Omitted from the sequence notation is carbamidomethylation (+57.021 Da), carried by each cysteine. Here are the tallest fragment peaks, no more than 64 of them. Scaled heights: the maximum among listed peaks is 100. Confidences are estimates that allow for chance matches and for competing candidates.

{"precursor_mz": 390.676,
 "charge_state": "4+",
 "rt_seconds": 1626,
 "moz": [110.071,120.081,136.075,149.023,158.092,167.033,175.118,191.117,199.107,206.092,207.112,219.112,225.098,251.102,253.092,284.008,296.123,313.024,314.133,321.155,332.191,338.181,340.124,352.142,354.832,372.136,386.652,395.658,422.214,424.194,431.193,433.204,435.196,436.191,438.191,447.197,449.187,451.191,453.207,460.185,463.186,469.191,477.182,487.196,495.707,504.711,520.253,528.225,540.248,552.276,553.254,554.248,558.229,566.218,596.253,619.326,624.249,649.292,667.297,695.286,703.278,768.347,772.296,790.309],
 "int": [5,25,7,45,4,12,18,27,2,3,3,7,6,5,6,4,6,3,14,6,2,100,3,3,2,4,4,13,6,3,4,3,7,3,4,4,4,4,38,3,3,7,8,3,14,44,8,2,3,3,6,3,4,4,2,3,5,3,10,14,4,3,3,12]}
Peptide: AFSHDHPTDVDYR
Certainty: secure, 99%
Theoretical neutral mass: 1558.6801 Da | Intensity explained: 68% | From protein: Pescadillo homolog (PES1, O00541) | Residues: 206-218 | Species: Homo sapiens | Neutral mass: 1558.675 Da | Order not shown by the fragments: A1-F2, S3-D5
Fragment matches:
ion	m/z
imm(H)	110.071
imm(F)	120.081
imm(Y)	136.075
y1-NH3	158.092
y1	175.118
a2	191.117
internal PT	199.107
b2	219.112
internal SH	225.098
internal HD	253.092
internal PTD-H2O	296.123
internal PTD	314.133
y2-NH3	321.155
y2	338.181
internal SHD	340.124
y7++	433.204
y3-H2O	435.196
b8-H2O++	438.191
b8++	447.197
internal DHPT	451.191
y3	453.207
internal SHDH	477.182
b9-H2O++	495.707
b9++	504.711
internal PTDVD	528.225
y4	552.276
b10++	554.248
b5	558.229
y5-H2O	649.292
y5	667.297
b6	695.286
y6	768.347

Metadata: The sample was obtained from Homo sapiens. Fragmentation mode: HCD.